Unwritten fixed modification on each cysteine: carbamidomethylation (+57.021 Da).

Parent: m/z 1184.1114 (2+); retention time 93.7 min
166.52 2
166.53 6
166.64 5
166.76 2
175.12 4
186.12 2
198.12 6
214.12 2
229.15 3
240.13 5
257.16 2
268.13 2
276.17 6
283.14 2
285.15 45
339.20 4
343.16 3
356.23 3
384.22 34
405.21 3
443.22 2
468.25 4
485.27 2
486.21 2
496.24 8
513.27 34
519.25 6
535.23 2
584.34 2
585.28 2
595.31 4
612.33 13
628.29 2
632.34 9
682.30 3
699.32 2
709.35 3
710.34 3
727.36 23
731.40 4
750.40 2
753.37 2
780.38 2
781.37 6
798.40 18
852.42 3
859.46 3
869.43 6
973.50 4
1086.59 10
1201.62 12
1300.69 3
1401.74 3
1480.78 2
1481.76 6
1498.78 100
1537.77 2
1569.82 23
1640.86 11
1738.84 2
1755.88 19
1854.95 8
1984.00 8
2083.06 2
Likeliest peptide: no reliable match
Measured neutral mass: 2366.208 Da

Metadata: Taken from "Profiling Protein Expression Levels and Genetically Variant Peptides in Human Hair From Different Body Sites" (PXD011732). The sample material stems from Homo sapiens. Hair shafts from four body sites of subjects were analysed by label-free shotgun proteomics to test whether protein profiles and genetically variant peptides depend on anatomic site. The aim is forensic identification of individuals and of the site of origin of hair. Proteins were digested with trypsin. Precursors were fragmented using HCD; instrument: Q Exactive.